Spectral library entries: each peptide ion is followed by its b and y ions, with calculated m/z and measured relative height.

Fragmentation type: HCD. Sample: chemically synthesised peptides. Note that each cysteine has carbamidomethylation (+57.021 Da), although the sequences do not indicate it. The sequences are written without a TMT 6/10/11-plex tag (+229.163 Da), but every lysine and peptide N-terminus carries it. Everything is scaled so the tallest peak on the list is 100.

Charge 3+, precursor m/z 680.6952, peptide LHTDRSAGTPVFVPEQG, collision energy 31
- 204.098 19 "y2+"
- 333.140 3 "y3+"
- 343.254 4 "b1+"
- 430.193 38 "y4+"
- 529.262 2 "y5+"
- 534.293 1 "b8++"
- 584.817 8 "b9++"
- 633.344 2 "b10++"
- 682.878 54 "b11++"
- 696.388 2 "b4+"
- 756.412 100 "b12++"
- 805.946 53 "b13++"
- 918.994 6 "b15++"
- 1168.627 2 "b9+"
- 1364.748 1 "b11+"
- 1511.817 1 "b12+"

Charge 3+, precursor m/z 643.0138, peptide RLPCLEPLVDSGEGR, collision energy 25
- 175.119 5 "y1+"
- 232.140 36 "y2+"
- 250.181 3 "b2++"
- 298.708 4 "b3++"
- 378.723 8 "b4++"
- 386.271 2 "b1+"
- 418.204 2 "y4+"
- 435.265 8 "b5++"
- 465.238 23 "y9++"
- 499.355 1 "b2+"
- 499.786 100 "b6++"
- 505.237 73 "y5+"
- 548.313 11 "b7++"
- 604.855 20 "b8++"
- 620.263 17 "y6+"
- 654.389 13 "b9++"
- 711.902 100 "b10++"
- 719.332 18 "y7+"
- 755.418 4 "b11++"
- 756.439 3 "b4+"
- 783.929 4 "b12++"
- 832.416 5 "y8+"
- 848.451 38 "b13++"
- 876.961 5 "b14++"
- 929.469 51 "y9+"
- 998.565 15 "b6+"
- 1058.511 4 "y10+"
- 1171.595 2 "y11+"
- 1428.679 1 "y13+"

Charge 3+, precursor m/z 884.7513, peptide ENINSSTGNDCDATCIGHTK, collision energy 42
- 307.695 11 "y3++"
- 336.206 7 "y4++"
- 359.213 23 "b1+"
- 376.276 57 "y1+"
- 472.763 4 "y6++"
- 473.256 63 "b2+"
- 477.323 100 "y2+"
- 523.287 5 "y7++"
- 586.340 40 "b3+"
- 614.382 30 "y3+"
- 671.404 71 "y4+"
- 700.383 55 "b4+"
- 784.488 16 "y5+"
- 787.415 36 "b5+"
- 839.380 4 "y13++"
- 874.447 26 "b6+"
- 944.518 14 "y6+"
- 975.494 14 "b7+"
- 1032.516 11 "b8+"
- 1045.566 10 "y7+"
- 1116.603 3 "y8+"
- 1146.559 7 "b9+"
- 1261.586 8 "b10+"